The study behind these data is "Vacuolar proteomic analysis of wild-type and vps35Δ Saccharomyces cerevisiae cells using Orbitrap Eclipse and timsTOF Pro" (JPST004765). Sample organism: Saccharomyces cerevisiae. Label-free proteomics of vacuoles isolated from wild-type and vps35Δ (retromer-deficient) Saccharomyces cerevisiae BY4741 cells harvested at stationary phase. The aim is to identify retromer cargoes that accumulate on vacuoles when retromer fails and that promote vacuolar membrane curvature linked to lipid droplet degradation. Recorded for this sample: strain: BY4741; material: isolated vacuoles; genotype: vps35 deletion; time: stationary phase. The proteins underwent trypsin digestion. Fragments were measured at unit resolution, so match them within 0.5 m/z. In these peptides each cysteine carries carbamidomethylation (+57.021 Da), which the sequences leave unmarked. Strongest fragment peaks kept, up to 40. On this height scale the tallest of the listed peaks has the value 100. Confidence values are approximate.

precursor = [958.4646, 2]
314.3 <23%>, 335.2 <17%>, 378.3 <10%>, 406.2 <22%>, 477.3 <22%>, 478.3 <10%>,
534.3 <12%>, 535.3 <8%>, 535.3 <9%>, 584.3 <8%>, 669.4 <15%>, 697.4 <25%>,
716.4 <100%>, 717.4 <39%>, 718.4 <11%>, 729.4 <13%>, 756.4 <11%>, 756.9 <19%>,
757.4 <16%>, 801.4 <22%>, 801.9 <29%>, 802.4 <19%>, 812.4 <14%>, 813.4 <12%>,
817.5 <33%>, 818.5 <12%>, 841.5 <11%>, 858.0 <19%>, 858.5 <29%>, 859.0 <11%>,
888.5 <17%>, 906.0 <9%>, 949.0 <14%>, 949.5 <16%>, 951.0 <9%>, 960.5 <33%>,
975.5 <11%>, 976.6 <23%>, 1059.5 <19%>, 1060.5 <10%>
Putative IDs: {"SLIYGYDQ(deam)SATPELTTR": "likely, 80%", "SLIYGYDQSATPELTTR isolated at M+1": "long shot, 5%", "another sequence or form": "long shot, 15%"}
Deamidation and a 13C precursor both add about 1 Da.
Protein match: ERAD-associated E3 ubiquitin-protein ligase DOA10 (SSM4, P40318)
Taxon: Saccharomyces cerevisiae
Precursor neutral mass: 1914.915 Da
Peak labels (first sequence):
314.3 <23%> [b3], 335.2 <17%> [unknown], 378.3 <10%> [unknown], 406.2 <22%> [unknown], 477.3 <22%> [b4], 478.3 <10%> [unknown],
534.3 <12%> [b5], 535.3 <8%> [unknown], 535.3 <9%> [unknown], 584.3 <8%> [unknown], 669.4 <15%> [a6], 697.4 <25%> [b6],
716.4 <100%> [y6], 717.4 <39%> [y6 13C], 718.4 <11%> [unknown], 729.4 <13%> [unknown], 756.4 <11%> [unknown], 756.9 <19%> [unknown],
757.4 <16%> [unknown], 801.4 <22%> [unknown], 801.9 <29%> [y14²⁺], 802.4 <19%> [unknown], 812.4 <14%> [b7], 813.4 <12%> [unknown],
817.5 <33%> [y7], 818.5 <12%> [y7 13C], 841.5 <11%> [unknown], 858.0 <19%> [unknown], 858.5 <29%> [y15²⁺], 859.0 <11%> [unknown],
888.5 <17%> [y8], 906.0 <9%> [unknown], 949.0 <14%> [unknown], 949.5 <16%> [parent-H2O²⁺], 951.0 <9%> [unknown], 960.5 <33%> [unknown],
975.5 <11%> [y9], 976.6 <23%> [unknown], 1059.5 <19%> [unknown], 1060.5 <10%> [unknown]